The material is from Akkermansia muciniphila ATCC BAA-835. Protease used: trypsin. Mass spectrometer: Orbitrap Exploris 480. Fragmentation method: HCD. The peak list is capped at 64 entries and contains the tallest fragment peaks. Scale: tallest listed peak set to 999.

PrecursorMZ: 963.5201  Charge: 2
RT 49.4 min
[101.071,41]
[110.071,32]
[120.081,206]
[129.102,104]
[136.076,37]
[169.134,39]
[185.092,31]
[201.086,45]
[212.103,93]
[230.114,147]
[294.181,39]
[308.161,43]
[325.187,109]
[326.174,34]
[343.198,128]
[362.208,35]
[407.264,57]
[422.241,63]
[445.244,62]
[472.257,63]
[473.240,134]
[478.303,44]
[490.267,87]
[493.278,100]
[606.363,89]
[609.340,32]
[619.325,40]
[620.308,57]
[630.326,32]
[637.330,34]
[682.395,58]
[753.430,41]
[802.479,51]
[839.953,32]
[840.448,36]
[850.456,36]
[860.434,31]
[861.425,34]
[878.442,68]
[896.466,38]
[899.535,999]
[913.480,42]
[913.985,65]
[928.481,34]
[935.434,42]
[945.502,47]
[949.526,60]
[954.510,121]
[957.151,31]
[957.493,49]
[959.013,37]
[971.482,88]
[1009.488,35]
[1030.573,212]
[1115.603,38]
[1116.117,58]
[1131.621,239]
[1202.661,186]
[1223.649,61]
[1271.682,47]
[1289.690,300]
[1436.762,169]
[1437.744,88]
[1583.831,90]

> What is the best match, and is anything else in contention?
1. QTLFFSATMPPVIAGFAK (0.90)

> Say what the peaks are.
{"899.535": "y9", "1289.690": "y13", "1131.621": "y11", "1030.573": "y10", "120.081": "imm(F)", "1202.661": "y12", "1436.762": "y14", "230.114": "b2", "473.240": "b4-NH3", "343.198": "b3", "954.510": "precursor-H2O²⁺", "325.187": "b3-H2O", "129.102": "y1-H2O", "493.278": "y5", "212.103": "b2-H2O", "1583.831": "y15", "606.363": "y6", "490.267": "b4", "878.442": "b8-H2O", "472.257": "b4-H2O", "422.241": "y4", "620.308": "b5-NH3", "407.264": "internal PPVI", "802.479": "y8", "1271.682": "y13-H2O", "478.303": "internal PPVIA", "101.071": "a1", "619.325": "b5-H2O", "294.181": "internal PPV", "840.448": "y16-NH3²⁺", "362.208": "internal TLF", "1009.488": "b9-H2O", "326.174": "b3-NH3", "637.330": "b5", "609.340": "a5", "839.953": "y16-H2O²⁺"}

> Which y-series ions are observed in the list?
y4, y5, y6, y8, y9, y10, y11, y12, y13, y14 and y15.

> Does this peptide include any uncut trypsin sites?
Missed sites: 0.

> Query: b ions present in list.
b2, b3, b4 and b5.